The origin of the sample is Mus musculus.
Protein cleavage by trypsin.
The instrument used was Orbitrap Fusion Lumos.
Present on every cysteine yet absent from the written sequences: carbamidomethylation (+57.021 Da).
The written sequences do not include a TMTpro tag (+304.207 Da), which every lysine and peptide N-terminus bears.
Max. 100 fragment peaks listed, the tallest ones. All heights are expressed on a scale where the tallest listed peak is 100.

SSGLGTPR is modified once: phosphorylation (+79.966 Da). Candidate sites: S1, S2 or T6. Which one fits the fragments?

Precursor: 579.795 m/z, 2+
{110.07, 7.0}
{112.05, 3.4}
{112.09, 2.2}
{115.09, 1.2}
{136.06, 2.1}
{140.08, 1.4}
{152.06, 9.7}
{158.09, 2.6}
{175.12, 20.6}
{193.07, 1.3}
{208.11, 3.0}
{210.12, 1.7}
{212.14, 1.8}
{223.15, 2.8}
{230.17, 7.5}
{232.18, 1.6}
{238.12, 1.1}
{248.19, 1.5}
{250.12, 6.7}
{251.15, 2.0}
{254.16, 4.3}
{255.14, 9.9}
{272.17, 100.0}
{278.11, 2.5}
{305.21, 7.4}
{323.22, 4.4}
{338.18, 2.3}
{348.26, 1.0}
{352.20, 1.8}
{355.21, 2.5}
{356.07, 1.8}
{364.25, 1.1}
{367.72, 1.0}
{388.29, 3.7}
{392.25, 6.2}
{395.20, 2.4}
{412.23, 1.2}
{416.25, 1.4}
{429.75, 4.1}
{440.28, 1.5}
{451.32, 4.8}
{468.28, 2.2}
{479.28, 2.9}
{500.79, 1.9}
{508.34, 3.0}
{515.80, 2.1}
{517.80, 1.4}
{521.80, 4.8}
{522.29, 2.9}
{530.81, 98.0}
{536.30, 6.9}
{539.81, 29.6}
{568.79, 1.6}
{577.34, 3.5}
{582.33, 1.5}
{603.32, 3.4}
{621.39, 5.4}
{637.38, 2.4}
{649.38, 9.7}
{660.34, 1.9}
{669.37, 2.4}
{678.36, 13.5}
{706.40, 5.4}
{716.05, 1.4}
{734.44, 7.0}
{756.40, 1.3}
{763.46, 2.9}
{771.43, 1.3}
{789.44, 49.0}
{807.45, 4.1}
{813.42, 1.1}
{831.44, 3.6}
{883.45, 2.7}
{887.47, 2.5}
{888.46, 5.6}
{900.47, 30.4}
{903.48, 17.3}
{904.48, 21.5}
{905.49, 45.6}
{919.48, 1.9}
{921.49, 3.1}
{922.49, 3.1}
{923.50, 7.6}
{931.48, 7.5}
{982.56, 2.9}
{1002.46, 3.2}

b3 at 536.30, b4 at 649.38 and b5 at 706.40: consistent with T6, not with S2. For b1 at 392.25, b3 at 536.30 and b4 at 649.38, T6 gives a match and placement on S1 gives none. T6 carries the modification: SSGLGT[Phospho]PR.

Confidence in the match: very strong, 99%
Peak assignments: 175.12 -> y1, 272.17 -> y2, 392.25 -> b1, 479.28 -> b2, 536.30 -> b3, 649.38 -> b4, 706.40 -> b5, 158.09 -> y1-NH3, 254.16 -> y2-H2O, 255.14 -> y2-NH3, 355.21 -> y3-H3PO4, 412.23 -> y4-H3PO4, 582.33 -> y6-H3PO4, 669.37 -> y7-H3PO4, 789.44 -> b6-H3PO4, 364.25 -> a1, 621.39 -> a4, 530.81 -> prec-H3PO4^2, 112.09 -> imm. R-NH3, 305.21 -> tag ion